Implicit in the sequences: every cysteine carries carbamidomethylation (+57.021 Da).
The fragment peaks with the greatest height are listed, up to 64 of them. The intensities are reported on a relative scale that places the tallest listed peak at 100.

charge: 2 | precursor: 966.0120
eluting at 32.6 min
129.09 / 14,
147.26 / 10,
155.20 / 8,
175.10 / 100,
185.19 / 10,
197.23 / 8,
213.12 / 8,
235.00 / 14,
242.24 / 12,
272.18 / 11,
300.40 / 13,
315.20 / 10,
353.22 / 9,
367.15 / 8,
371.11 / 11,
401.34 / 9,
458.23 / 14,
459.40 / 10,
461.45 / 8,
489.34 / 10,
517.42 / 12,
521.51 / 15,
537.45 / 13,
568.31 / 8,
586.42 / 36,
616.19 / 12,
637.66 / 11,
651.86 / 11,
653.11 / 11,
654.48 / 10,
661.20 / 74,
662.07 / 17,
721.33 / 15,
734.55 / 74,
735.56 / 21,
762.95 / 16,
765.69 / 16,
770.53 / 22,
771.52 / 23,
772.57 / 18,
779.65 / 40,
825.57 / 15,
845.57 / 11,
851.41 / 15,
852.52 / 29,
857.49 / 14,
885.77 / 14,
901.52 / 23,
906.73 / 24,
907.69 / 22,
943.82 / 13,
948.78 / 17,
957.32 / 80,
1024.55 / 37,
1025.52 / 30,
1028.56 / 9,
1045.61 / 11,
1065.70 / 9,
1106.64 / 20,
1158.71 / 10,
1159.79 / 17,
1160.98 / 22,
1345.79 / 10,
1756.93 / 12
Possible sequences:
1. LVSAIAGGRPMYEKPADR 90%
Precursor mass error: -0.0 ppm; Explained intensity: 30%; Bond coverage: 7 of 17; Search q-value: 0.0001; Protein match: Fatty acid synthase (MSMEI_4637, I7GCU8); Location: 3041-3058; Protein's organism: Mycolicibacterium smegmatis; Order taken from the database: L1-V2, I5-R9, P10-E13, P15-D17
Peak assignments: 175.10 = y1; 185.19 = a2; 213.12 = b2; 272.18 = a3 or y2-18; 300.40 = b3; 353.22 = b4-18; 371.11 = b4; 458.23 = y4; 537.45 = b6-18; 568.31 = y5-18; 586.42 = y5; 825.57 = b9; 957.32 = prec-18^2; 1106.64 = y9; 1345.79 = b13; 1756.93 = b17

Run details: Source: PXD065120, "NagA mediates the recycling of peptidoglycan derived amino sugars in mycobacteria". Species: Mycolicibacterium smegmatis. Recorded for this sample: material: whole cells; medium: Middlebrook 7H9; time: mid-exponential phase (OD600 0.8); genotype: wild type. Proteins were proteolysed with trypsin. The data come from Orbitrap Fusion. Fragments were measured at unit resolution, so match them within 0.5 m/z.